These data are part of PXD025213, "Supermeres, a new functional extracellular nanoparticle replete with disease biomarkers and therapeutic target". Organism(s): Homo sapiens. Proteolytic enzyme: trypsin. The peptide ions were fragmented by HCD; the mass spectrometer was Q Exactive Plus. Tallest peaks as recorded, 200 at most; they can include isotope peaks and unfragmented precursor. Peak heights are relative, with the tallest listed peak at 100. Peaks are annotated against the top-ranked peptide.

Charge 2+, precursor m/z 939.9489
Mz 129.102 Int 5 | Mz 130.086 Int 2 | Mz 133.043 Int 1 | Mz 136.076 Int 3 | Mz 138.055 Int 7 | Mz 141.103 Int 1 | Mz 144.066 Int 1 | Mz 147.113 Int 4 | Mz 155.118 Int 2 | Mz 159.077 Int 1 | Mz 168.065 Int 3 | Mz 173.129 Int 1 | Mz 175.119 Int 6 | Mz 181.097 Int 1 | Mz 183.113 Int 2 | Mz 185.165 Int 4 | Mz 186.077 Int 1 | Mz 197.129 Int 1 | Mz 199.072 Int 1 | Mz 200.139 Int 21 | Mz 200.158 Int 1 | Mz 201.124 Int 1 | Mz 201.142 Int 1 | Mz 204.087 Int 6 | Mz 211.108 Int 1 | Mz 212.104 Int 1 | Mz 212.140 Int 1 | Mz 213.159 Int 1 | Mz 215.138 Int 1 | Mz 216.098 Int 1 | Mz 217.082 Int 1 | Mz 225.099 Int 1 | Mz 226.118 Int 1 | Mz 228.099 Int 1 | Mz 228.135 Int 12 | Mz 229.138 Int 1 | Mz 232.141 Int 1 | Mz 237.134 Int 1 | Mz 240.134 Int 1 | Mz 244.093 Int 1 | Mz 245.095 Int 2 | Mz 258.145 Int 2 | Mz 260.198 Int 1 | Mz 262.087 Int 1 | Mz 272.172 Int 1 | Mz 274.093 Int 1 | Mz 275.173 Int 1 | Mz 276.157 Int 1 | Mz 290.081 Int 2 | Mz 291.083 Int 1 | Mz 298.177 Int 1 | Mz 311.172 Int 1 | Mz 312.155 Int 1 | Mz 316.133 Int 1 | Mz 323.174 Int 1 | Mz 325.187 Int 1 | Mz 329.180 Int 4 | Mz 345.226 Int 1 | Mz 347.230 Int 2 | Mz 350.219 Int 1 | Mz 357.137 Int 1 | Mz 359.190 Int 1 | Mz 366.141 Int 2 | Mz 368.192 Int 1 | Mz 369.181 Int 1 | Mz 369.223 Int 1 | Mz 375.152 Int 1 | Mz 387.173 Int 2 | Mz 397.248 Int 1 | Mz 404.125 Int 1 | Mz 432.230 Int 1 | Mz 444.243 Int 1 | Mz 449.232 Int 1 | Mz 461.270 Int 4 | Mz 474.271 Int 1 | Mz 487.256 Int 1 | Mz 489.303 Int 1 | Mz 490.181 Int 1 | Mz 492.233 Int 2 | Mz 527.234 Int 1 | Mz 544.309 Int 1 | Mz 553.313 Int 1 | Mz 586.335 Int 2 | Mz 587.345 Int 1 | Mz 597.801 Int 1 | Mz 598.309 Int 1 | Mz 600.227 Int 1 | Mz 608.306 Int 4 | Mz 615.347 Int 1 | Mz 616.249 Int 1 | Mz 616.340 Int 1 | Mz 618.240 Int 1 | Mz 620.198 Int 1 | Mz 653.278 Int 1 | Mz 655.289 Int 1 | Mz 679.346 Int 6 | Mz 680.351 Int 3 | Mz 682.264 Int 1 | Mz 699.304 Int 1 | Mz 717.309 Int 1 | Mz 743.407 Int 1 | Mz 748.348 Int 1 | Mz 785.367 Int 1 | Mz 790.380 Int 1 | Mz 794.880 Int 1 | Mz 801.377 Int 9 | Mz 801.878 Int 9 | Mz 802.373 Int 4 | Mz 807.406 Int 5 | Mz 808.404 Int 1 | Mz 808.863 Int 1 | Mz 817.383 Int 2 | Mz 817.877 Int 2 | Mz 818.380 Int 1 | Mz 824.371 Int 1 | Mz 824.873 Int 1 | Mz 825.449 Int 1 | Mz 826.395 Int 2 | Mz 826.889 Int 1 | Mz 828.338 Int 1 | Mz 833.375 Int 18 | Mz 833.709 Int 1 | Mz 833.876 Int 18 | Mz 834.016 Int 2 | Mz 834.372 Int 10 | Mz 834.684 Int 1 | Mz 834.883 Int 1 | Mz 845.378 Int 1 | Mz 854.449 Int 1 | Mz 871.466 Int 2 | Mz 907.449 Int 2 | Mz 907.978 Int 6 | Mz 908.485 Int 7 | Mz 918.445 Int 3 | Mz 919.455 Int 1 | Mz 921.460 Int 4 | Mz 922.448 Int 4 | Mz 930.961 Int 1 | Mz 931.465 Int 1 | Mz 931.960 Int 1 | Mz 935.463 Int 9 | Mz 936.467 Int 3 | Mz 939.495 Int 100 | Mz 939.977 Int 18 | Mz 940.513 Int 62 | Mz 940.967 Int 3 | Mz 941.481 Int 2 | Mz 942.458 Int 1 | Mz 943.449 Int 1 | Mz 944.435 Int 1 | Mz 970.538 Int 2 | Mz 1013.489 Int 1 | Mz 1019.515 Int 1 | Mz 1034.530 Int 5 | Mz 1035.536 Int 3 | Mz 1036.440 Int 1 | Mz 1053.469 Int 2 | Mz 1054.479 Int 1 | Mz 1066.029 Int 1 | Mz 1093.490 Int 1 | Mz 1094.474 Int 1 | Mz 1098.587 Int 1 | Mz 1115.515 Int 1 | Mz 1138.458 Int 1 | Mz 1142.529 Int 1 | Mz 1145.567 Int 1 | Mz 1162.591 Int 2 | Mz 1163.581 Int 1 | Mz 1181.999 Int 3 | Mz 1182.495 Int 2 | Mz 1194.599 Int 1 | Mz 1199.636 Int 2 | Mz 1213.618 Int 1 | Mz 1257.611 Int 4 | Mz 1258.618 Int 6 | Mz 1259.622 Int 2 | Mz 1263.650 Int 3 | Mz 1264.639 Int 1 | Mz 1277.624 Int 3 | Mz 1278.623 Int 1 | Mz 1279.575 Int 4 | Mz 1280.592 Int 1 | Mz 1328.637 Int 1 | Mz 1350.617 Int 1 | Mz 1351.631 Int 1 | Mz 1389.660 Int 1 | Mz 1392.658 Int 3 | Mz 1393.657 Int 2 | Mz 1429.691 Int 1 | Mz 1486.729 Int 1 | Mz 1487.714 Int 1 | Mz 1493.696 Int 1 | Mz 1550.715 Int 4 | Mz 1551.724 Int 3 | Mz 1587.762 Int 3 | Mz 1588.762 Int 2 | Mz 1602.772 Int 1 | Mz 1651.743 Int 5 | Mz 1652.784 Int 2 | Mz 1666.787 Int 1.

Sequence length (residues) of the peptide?
A total of 17 residues.

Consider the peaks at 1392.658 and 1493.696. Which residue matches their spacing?
Taking the difference yields 101.038, in agreement with threonine (T), residue mass 101.048.

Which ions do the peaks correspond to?
y1-H2O	129.102
y1-NH3	130.086
y1	147.113
a2	200.139
a2+i	201.142
b2-NH3	211.108
b2	228.135
b2+i	229.138
y2	260.198
b3-H2O	311.172
b3-NH3	312.155
b3	329.180
y3	347.230
b4-H2O	368.192
b4-NH3	369.181
int TGTD	375.152
y4-NH3	444.243
y4	461.270
b5	487.256
y5-CH4SO	544.309
y5	608.306
y6-CH4SO	615.347
y6	679.346
y6+i	680.351
b7-H2O	699.304
b7	717.309
y7-CH4SO	743.407
y7-NH3	790.380
y7	807.406
y7+i	808.404
y15-H2O^2	817.383
y15^2	826.395
y15^2+i	826.889
b8-NH3	828.338
b8	845.378
y8-CH4SO	871.466
y8-NH3	918.445
y8-NH3+i	919.455
y8	935.463
y8+i	936.467
b9	944.435
y9-CH4SO	970.538
y9	1034.530
y9+i	1035.536
y10-CH4SO	1098.587
y10-NH3	1145.567
y10	1162.591
y11-CH4SO	1213.618
y11	1277.624
y11+i	1278.623
y12	1392.658
y12+i	1393.657
y13-CH4SO	1429.691
y13	1493.696
y14	1550.715
y14+i	1551.724
y15-CH4SO	1587.762
y15-CH4SO+i	1588.762
y15	1651.743

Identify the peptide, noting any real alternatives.
NITGTDDQVQQAM[Oxidation]NSLK
ID confidence: 0.99

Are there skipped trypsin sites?
There are none.